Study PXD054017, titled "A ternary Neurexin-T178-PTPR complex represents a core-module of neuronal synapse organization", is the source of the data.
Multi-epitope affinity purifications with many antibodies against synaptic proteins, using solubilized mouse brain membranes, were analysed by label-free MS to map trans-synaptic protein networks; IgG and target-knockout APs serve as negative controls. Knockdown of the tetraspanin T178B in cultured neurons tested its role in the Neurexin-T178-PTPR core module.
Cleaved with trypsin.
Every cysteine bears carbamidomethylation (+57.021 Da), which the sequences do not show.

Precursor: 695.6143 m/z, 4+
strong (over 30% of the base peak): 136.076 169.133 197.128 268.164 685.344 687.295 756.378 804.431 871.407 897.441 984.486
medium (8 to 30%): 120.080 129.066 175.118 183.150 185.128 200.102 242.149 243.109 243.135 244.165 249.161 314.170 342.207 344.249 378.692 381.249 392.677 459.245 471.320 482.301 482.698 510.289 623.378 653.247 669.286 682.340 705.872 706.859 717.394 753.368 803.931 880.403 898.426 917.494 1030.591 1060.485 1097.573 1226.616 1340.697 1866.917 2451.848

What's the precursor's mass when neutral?
Using (m/z − 1.00728) × 4, the mass is 2778.428 Da.

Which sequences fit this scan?
NQDTLDPIYLPVALELLDAPEHFR, 99%

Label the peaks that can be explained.
imm. Y 136.076, y6+ 756.378, y7+ 871.407, y5+ 685.344, internal-PVA 268.164, b8+ 897.441, y8+ 984.486, internal-PV-CO 169.133, internal-PV 197.128, b6+ 687.295, y14++ isotope 804.431, y9+ 1097.573, internal-PVALEL 623.378, y14++ 803.931, y10+ 1226.616, imm. F 120.080, y3+ 459.245, internal-ALE 314.170, y1+ 175.118, b8-NH3+ 880.403, b2+ 243.109, internal-PVALE 510.289, internal-LPVA 381.249, internal-AL 185.128, b9+ 1060.485, y6++ 378.692, internal-LE 243.135, y12++ 705.872, b6-H2O+ 669.286

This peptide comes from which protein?
RCG47487, isoform CRA_a (rCG_47487, A6I063, Rattus norvegicus), residues 33 to 56; it is shared, with other genes numbering 1.

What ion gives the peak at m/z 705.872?
m/z 705.872 represents y12++, namely the last 12 residues (ALELLDAPEHFR), charge 2+.